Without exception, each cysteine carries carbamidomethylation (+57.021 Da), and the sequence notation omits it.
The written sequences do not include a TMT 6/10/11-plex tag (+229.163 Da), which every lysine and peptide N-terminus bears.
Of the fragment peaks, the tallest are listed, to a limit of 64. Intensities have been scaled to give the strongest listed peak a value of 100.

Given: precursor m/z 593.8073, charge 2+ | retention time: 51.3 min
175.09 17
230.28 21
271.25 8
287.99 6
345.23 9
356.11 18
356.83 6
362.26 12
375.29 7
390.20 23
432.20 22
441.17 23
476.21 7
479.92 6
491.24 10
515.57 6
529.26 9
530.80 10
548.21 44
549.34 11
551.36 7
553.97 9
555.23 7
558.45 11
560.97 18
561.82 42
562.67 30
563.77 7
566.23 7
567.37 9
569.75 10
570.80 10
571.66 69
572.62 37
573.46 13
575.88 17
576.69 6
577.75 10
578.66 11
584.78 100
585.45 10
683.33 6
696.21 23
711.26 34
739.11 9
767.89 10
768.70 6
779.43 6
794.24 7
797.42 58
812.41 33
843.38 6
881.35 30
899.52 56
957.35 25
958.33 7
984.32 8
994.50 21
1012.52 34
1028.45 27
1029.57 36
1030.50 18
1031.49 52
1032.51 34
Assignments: 175.09 y1; 271.25 y2-NH3; 362.26 a1; 375.29 y3; 390.20 b1; 476.21 y4; 491.24 b2; 548.21 b3; 549.34 b3 13C; 584.78 prec-H2O^2+; 683.33 a4; 711.26 b4; 779.43 y7-H2O; 794.24 b5-H2O; 797.42 y7; 812.41 b5; 899.52 b6; 994.50 b7-H2O; 1012.52 b7
Sequence: CTGYTSIR - 99%
PTMs: only the fixed ones
Protein: Xanthine dehydrogenase (PAPYR_3035, A0ABQ8USU5)
Position in protein: 154-161
Observed mass: 1185.600 Da
Order not fixed by the main ion series: none

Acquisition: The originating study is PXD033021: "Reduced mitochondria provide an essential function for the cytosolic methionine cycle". The sample originates from Paratrimastix pyriformis. Sample conditions: material: cells; tmt channels: differential centrifugation subcellular fractions (LOPIT). enzyme=trypsin. Data were collected with CID fragmentation on Orbitrap Fusion. Fragment masses are of low resolution, good to about 0.5 m/z.